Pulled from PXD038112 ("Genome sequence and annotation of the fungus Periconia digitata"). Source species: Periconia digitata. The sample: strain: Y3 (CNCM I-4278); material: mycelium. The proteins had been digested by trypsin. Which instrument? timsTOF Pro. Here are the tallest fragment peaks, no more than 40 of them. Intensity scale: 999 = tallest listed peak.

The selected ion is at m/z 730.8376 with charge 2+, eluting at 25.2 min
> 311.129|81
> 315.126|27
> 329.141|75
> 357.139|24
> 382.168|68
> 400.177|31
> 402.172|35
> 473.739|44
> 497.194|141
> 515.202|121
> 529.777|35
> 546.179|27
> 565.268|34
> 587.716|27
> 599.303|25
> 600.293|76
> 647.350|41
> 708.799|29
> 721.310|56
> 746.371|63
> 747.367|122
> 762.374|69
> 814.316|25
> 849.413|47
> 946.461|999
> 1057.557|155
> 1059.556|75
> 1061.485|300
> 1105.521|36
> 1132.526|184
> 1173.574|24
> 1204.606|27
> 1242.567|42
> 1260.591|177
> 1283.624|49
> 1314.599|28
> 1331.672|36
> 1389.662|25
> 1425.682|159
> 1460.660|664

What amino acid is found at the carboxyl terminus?
Arginine [R].

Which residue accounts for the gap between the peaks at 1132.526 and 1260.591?
That is a gap of 128.065, so it matches glutamine (Q) (residue mass 128.059).

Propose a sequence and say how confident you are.
EAQADPSDDMILR (99%)

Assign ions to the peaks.
  946.46 y8
  1460.66 parent
  1061.49 y9
  1132.53 y10
  1260.59 y11
  497.19 b5-H2O
  515.20 b5
  311.13 b3-H2O
  329.14 b3
  762.37 y6
  382.17 b4-H2O
  849.41 y7
  473.74 y8^2
  1242.57 y11-H2O
  647.35 y5
  400.18 b4
  1314.60 y12-NH3
  546.18 PSDDM internal
  315.13 QAD internal
  814.32 b8

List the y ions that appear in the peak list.
y5, y6, y7, y8, y9, y10 and y11.

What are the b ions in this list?
b3, b4, b5 and b8.

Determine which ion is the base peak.
m/z 946.461, ion y8, the last 8 residues (PSDDMILR), charge 1+.

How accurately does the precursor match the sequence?
The theoretical m/z is 730.8379, which gives an error of -0.5 ppm.